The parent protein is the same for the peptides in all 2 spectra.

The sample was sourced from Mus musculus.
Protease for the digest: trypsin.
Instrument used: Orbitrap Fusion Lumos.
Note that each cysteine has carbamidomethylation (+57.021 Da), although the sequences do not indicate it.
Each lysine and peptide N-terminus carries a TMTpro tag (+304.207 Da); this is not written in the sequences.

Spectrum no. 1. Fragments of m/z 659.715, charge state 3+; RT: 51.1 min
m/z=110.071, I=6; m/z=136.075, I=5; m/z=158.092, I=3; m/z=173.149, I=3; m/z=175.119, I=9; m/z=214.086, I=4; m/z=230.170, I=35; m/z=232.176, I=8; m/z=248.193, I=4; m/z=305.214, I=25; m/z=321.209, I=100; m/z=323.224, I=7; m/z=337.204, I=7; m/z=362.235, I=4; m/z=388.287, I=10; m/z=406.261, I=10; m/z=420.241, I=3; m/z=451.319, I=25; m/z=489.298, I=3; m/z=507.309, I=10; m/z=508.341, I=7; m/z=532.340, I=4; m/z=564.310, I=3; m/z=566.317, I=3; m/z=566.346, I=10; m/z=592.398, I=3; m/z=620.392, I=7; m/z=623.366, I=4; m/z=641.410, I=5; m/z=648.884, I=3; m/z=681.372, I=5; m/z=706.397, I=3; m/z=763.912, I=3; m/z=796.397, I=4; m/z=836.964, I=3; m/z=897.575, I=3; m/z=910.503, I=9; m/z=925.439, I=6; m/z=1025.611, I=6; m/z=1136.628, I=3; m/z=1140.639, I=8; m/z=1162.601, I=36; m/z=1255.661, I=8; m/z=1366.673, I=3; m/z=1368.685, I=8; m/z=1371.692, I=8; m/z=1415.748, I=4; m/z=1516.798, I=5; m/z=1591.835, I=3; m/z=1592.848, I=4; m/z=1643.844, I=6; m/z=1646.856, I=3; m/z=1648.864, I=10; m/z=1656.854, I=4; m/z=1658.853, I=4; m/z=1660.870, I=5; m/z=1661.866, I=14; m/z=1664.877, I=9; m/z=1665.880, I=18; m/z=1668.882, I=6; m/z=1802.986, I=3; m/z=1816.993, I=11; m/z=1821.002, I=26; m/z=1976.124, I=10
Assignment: TTLKEDDDK
Assignment confidence: high, 99%
Marked peaks: tag ion = 305.21; b_1+ = 406.26; y_1+ = 451.32; b_2-H2O+ = 489.30; b_2+ = 507.31; y_2+ = 566.35; a_3+ = 592.40; b_3+ = 620.39; b_6++ = 648.88; y_3+ = 681.37; b_7++ = 706.40; b_8++ = 763.91; y_4+ = 796.40; y_5+ = 925.44

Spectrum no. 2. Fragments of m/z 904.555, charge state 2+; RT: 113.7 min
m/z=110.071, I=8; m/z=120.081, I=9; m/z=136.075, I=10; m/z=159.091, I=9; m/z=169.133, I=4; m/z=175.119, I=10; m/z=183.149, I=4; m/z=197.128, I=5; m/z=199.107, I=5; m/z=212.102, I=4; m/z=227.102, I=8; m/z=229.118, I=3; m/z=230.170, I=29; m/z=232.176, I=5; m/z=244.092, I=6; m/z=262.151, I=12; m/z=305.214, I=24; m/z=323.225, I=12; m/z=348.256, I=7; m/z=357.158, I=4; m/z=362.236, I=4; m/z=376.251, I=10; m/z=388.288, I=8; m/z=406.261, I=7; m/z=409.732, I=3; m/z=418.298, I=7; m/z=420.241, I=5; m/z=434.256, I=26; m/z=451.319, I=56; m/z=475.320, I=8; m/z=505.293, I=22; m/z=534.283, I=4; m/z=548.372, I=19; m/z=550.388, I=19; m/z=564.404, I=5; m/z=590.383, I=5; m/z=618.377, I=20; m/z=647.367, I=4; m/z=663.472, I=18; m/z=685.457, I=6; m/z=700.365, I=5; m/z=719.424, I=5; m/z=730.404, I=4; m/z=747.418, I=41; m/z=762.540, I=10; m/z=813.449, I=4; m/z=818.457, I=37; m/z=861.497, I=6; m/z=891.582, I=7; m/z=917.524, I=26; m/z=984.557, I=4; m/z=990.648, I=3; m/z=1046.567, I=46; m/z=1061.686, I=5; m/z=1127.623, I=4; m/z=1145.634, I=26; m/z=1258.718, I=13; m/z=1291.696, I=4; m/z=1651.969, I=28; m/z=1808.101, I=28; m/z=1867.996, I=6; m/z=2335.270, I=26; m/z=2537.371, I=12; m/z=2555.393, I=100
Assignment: EALEAVEVLVK
Assignment confidence: high, 99%
Marked peaks: int VE = 229.12; tag ion = 305.21; a_1+ = 406.26; b_1+ = 434.26; y_1+ = 451.32; b_2+ = 505.29; y_2+ = 550.39; a_3+ = 590.38; b_3+ = 618.38; y_3+ = 663.47; a_4+ = 719.42; b_4+ = 747.42; y_4+ = 762.54; b_5+ = 818.46; y_5+ = 891.58; b_6+ = 917.52; y_6+ = 990.65; b_7+ = 1046.57; y_7+ = 1061.69; b_8-H2O+ = 1127.62; b_8+ = 1145.63; b_9+ = 1258.72; p+ = 1808.10

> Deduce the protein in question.
Cytoskeleton-associated protein 5 (Ckap5, A2AGT5).